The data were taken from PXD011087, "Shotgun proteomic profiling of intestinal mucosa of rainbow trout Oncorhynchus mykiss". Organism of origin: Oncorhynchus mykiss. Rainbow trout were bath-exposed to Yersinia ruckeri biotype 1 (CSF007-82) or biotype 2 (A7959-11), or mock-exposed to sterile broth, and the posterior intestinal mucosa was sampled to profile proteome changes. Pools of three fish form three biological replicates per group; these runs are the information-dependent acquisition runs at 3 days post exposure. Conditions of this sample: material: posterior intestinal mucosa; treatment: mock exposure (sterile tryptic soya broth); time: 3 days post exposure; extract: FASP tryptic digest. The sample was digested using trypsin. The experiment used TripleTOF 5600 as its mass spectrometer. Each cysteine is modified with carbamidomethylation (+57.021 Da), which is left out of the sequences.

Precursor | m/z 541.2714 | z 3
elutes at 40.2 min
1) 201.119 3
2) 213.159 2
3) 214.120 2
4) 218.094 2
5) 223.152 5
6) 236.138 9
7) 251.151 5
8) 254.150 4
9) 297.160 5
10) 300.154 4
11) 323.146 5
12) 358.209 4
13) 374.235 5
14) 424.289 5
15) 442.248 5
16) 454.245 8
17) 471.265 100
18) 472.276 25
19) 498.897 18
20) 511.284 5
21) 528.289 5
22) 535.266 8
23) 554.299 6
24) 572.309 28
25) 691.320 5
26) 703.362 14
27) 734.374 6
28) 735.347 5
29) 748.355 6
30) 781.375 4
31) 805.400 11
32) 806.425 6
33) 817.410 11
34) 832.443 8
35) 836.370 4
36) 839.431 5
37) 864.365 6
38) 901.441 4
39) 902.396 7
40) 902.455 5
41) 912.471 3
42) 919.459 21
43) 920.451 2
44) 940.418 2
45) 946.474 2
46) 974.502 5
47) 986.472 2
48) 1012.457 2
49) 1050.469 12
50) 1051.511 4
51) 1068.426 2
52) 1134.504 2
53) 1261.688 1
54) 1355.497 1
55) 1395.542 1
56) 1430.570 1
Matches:
- KFLDETANMTPAQR (90%)
Modified residues: none
Theoretical neutral mass: 1620.7930 Da
Error: -0.4 ppm
Explained intensity: 52%
Cleavages seen: 5 of 13
Precursor neutral mass: 1620.792 Da
Residues the ladder does not order: K1-T6, P11-R14
Peak labels: 236.138 (y(4)²⁺) | 454.245 (y(4)-NH3) | 471.265 (y(4)) | 535.266 (precursor-H2O³⁺) | 554.299 (y(5)-H2O) | 572.309 (y(5)) | 703.362 (y(6)) | 734.374 (b(6)) | 805.400 (b(7)) | 817.410 (y(7)) | 901.441 (b(8)-H2O) | 919.459 (b(8)) | 1134.504 (b(10)-NH3)